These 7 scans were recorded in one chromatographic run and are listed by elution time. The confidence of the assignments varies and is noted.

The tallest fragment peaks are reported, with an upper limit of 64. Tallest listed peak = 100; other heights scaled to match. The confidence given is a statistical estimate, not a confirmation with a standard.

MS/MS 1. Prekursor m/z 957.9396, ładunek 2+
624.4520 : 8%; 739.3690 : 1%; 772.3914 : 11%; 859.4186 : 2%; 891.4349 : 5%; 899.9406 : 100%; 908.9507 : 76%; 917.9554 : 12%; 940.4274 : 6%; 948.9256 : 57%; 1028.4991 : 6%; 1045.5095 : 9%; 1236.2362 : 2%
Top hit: QARPGPQSPGS(+79.97)PLEEER
ID confidence: very low, 35%
Next best: QARPGPQS(+79.97)PGSPLEEER (very low, 20%)
The fragments leave the site open.
Assigned peaks for the leading candidate: 772.3914 y6; 908.9507 precursor-H3PO4 2+; 948.9256 precursor-H2O 2+; 1045.5095 b11-H3PO4

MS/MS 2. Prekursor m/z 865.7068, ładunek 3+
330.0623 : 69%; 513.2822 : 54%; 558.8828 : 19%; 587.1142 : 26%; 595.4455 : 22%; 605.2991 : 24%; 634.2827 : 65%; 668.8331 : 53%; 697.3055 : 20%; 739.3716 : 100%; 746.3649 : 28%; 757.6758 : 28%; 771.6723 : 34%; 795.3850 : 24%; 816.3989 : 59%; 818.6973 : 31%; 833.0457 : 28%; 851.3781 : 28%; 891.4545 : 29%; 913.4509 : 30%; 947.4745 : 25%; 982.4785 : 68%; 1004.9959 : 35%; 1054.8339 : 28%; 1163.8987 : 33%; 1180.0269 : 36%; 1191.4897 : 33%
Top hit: unidentified

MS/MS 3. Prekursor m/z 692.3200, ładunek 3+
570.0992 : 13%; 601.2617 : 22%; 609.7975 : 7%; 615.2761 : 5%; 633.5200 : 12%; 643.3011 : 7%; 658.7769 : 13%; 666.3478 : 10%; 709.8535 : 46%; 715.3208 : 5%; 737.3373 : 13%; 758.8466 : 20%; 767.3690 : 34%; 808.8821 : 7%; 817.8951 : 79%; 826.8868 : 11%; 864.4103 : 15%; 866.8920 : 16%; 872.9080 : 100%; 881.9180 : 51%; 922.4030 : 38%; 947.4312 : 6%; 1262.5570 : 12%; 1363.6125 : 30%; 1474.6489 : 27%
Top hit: TLQTDSIDSFETQRT(+79.97)PR
ID confidence: low, 60%
Next best: TLQTDSIDS(+79.97)FETQRTPR (very low, 25%); TLQTDSIDSFET(+79.97)QRTPR (very low, 15%)
The fragments leave the site open.
Protein: Retinoblastoma-associated protein (RB1, P06400)
Assigned peaks for the leading candidate: 601.2617 y9 2+; 609.7975 y10-H3PO4 2+; 658.7769 y10 2+; 666.3478 y11-H3PO4 2+; 709.8535 y12-H3PO4 2+; 715.3208 y11 2+; 737.3373 y5; 758.8466 y12 2+; 767.3690 y13-H3PO4 2+; 817.8951 y14-H3PO4 2+; 866.8920 y14 2+; 881.9180 y15-H3PO4 2+; 922.4030 y15-NH3 2+

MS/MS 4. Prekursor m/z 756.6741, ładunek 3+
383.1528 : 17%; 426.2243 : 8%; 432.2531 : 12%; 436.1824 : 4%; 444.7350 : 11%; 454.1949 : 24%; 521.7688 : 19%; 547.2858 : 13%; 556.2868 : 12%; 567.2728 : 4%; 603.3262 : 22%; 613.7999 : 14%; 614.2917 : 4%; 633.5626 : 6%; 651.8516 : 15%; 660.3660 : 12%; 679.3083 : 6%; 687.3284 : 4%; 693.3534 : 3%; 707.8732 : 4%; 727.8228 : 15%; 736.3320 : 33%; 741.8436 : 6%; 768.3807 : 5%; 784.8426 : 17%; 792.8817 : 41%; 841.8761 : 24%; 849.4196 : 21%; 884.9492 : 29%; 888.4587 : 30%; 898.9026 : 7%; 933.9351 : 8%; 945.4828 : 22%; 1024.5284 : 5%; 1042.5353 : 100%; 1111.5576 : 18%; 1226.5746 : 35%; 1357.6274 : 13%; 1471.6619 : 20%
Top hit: not identified

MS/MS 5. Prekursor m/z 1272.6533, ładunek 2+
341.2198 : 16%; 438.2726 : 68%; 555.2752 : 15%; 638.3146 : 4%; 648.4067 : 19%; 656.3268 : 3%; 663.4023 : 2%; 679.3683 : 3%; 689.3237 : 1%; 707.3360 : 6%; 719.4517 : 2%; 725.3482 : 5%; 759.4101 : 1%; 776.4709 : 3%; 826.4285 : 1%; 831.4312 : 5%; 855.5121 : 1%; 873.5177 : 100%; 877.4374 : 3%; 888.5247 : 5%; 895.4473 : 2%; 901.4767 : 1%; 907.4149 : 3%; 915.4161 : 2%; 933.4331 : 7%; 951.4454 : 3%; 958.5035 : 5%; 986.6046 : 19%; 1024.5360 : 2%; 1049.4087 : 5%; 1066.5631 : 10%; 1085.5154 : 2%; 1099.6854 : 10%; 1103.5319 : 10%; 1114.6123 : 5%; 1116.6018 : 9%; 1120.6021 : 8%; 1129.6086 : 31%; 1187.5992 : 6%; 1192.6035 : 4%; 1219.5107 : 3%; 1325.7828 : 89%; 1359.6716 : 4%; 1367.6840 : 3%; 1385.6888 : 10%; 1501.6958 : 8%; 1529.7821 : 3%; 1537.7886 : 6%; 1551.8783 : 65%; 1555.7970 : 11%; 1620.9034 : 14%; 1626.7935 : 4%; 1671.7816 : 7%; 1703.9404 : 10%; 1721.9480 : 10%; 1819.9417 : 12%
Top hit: GIPLATGDTS(+79.97)PEPELLPGAPLPPPK
ID confidence: very high, 99%
Next best: -
Elemental formula: C113H183N26O38P; Calculated mass: 2543.2924 Da; Bonds covered: 13 of 24; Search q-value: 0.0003; Protein: Eukaryotic translation initiation factor 3 subunit G (EIF3G, O75821)
Assigned peaks: 341.2198 y3; 438.2726 y4; 555.2752 int PLATGD; 648.4067 y6; 663.4023 y13 2+; 679.3683 int PEPELL; 719.4517 y7; 776.4709 y8; 826.4285 b9; 873.5177 y9; 895.4473 b10-H3PO4; 901.4767 y17-H2O 2+; 986.6046 y10; 1099.6854 y11; 1187.5992 y23 2+; 1219.5107 b12; 1325.7828 y13; 1551.8783 y15; 1620.9034 y16-H3PO4; 1671.7816 b16; 1721.9480 y17-H3PO4; 1819.9417 y17

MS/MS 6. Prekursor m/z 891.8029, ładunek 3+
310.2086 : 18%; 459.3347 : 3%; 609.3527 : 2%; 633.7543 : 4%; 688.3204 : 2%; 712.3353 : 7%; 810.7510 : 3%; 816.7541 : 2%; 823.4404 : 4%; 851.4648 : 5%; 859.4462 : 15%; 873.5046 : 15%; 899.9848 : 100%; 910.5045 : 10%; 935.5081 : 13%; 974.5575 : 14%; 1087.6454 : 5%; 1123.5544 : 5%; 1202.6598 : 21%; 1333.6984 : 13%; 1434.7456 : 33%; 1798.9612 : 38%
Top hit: not identified
Seems to contain ions of: LTLVC(+57.02)ESAPGPITMDLTGDLEALKK (3+), giving 873.5046 y8; 974.5575 y9; 1202.6598 y11; 1333.6984 y12; 1434.7456 y13; 1798.9612 y17

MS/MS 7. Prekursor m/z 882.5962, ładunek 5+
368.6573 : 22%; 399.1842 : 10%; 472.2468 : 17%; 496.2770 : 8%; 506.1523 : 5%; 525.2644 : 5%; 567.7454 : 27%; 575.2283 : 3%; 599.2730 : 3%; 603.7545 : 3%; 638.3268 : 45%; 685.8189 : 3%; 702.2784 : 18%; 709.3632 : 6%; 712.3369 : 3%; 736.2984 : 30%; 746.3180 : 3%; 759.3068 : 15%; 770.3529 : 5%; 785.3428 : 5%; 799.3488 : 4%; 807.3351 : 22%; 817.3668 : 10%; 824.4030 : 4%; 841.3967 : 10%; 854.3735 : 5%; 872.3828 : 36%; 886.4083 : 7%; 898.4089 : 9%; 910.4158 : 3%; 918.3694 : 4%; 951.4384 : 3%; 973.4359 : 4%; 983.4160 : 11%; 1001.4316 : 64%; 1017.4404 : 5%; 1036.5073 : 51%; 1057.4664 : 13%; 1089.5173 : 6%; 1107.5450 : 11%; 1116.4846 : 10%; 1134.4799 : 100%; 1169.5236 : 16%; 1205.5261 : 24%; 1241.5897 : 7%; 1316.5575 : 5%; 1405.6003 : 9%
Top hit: not identified

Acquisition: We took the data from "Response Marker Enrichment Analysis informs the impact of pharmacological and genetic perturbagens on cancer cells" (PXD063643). Species sampled: Homo sapiens. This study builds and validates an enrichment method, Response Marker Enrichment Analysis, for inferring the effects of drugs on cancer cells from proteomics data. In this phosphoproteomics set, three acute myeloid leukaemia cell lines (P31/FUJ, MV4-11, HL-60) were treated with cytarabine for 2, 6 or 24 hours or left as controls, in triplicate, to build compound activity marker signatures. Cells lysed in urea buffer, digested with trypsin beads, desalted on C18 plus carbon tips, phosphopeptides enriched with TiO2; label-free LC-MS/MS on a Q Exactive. Conditions of this sample: strain: MV4-11; material: acute myeloid leukaemia cell line cells; health: acute myeloid leukaemia; extract: phosphopeptide enrichment (TiO2). Peptides were produced with trypsin as the protease. The data come from Q Exactive.